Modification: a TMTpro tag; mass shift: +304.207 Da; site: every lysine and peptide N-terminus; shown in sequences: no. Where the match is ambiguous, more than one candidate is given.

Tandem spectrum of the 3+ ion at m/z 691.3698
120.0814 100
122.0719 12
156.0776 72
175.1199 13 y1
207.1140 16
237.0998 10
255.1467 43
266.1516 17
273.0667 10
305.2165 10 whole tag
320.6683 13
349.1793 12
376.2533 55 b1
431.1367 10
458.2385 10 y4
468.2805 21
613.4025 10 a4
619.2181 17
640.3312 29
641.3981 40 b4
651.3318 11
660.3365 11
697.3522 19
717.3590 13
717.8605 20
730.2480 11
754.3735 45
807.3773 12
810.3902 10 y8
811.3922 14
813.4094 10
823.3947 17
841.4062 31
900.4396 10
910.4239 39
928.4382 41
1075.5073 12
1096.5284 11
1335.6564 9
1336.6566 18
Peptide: APPAPPAAGEVTGGHPGER
Chance of being right: 90%
Modifications: only the fixed ones
Formula: C84[13C]7H143N25[15N]2O28
Calculated monoisotopic mass: 2071.0771 Da
Error: +5.0 ppm
Intensity explained: 17%
Cleavages seen: 5 of 18
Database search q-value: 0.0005
Protein's organism: Mus musculus
Neutral mass: 2071.088 Da

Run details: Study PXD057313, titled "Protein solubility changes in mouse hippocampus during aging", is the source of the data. The sample was sourced from Mus musculus. Sample details: run type: fraction series; material: hippocampus; fraction: 27. Protein digestion was performed with trypsin. MS/MS on Orbitrap Exploris 480, fragmentation by HCD.